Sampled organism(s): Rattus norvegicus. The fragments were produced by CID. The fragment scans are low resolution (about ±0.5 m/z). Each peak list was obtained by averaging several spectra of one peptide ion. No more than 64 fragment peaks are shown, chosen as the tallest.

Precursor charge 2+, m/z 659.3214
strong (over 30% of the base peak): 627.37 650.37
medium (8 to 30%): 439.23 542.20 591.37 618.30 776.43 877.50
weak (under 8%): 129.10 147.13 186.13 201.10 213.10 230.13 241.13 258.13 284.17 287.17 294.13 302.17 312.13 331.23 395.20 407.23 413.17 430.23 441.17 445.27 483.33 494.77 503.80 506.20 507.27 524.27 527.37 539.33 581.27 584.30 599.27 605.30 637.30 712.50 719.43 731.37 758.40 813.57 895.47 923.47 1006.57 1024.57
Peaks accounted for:
650.37  precursor-H2O 2+
591.37  y5
776.43  y7
877.50  y8
439.23  y8 2+
542.20  b5
539.33  y10 2+
312.13  b3
441.17  b4
395.20  y3
581.27  b6-H2O
524.27  b5-H2O
923.47  b9
284.17  a3
719.43  y6
494.77  y9-H2O 2+
599.27  b6
147.13  y1
First choice: Q(pyro)EAETGKPVTM(ox)K - 0.99
Mods: cyclisation to pyroglutamate on Q1 and oxidation on M11
Chemical formula: C55H92N14O21S
Calculated monoisotopic mass: 1316.6282 Da
Intensity explained: 46%
Backbone bonds with an ion: 8 of 11
Order taken from the database: Q1-E2, P8-V9, T10-M11